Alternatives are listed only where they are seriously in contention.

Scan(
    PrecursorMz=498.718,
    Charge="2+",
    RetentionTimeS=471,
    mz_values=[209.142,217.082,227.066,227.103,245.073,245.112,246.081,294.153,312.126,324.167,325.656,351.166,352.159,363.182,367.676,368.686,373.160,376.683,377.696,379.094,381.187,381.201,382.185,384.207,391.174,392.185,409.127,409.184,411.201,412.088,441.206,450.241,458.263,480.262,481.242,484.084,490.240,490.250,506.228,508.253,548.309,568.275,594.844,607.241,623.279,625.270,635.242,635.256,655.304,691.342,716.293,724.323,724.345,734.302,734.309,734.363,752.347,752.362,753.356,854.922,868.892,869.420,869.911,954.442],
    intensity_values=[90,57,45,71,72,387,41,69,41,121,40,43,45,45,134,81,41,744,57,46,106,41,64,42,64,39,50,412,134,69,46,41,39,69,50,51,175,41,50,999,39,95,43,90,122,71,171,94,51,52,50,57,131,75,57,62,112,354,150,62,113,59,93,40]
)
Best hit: EDPSSHVPE - 0.99
PTMs: none; Chemical formula: C41H61N11O18; Intensity explained: 56%; Backbone bonds with an ion: 5 of 8; Order not fixed by the main ion series: E1-D2, H6-V7, P8-E9
Identified fragments:
  217.082 a2
  227.066 b2-H2O
  227.103 y2-H2O
  245.073 b2
  245.112 y2
  324.167 int. SHV
  367.676 y7-H2O^2
  376.683 y7^2
  409.184 int. PSSH
  411.201 int. SSHV
  481.242 y4
  508.253 int. PSSHV
  568.275 y5
  635.242 b6-H2O
  655.304 y6
  734.309 b7-H2O
  752.362 y7

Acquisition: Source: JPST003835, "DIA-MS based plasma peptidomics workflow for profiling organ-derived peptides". The sample analysed here came from Mus musculus. Protease: none. The spectra were recorded on timsTOF HT.